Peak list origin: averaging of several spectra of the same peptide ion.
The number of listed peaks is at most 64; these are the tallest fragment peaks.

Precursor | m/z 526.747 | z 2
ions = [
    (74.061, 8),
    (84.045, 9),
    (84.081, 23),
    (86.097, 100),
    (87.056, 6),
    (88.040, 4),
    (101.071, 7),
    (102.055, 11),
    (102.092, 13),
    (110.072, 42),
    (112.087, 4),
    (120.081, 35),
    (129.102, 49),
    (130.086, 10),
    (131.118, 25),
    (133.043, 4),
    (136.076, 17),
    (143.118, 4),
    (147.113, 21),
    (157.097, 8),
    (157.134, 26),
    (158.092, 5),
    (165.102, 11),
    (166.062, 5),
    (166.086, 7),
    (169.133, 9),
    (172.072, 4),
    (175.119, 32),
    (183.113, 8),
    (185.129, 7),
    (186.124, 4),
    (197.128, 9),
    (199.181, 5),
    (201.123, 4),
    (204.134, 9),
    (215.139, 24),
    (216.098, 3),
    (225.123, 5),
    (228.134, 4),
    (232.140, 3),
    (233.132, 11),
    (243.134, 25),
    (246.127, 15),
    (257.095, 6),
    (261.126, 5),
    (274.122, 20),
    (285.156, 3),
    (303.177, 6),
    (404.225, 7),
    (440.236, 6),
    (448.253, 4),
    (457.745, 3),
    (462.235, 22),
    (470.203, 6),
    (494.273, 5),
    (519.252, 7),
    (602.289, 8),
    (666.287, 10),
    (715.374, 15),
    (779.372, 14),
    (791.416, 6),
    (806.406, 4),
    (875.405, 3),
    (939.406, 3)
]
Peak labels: y1 +R (175.119), y2 +Q (303.177), y3 +T (404.225), y4 +D (519.252), y5 +M[Oxidation] (666.287), y6 +L (779.372), y7 +C[Carbamidomethyl] (939.406), y7 2+ (470.203), b2 +LC[Carbamidomethyl] (274.122), y1-NH3 (158.092), y5-CH4SO (602.289), y6-CH4SO (715.374), y7-CH4SO (875.405), a2 (246.127), imm T (74.061), imm Q-NH3 (84.045), imm L/I (86.097), imm D (88.040), imm Q (101.071), imm R-NH3 (112.087), imm C(cam) (133.043)
Assignment: LC[Carbamidomethyl]LM[Oxidation]DTQR [99%]
PTMs: carbamidomethylation on C2 and oxidation on M4; Cleavages seen: 7 of 7; Protein's organism: Escherichia coli

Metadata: Derived from Escherichia coli. Ion dissociation was performed by HCD.